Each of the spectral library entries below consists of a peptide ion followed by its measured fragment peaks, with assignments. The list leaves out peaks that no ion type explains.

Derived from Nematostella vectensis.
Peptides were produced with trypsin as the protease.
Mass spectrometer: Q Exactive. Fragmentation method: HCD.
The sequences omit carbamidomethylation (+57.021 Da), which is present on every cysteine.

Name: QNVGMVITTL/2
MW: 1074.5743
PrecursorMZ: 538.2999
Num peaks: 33
84.045 11 Q-NH3 immonium
86.097 100 L/I immonium
101.072 9 a1
104.054 6 M immonium
129.103 10 int VG-CO
132.103 26 y1
157.098 5 int VG
175.108 12 int TT-CO
185.093 11 int TT-H2O
203.103 25 int TT
214.119 3 int NV
215.140 16 y2-H2O
226.083 6 b2-NH3
233.150 51 y2
243.110 10 b2
288.139 9 int VGM
316.188 4 y3-H2O
324.169 4 b3-H2O
325.152 5 b3-NH3
334.198 6 y3
342.178 8 b3
382.173 18 b4-NH3
399.200 3 b4
402.181 3 int NVGM
512.226 6 b5-H2O
513.215 14 b5-NH3
530.241 10 b5
611.300 10 b6-H2O
612.284 17 b6-NH3
629.310 17 b6
724.388 6 b7-H2O
725.372 5 b7-NH3
742.387 4 b7
Certainty: 99%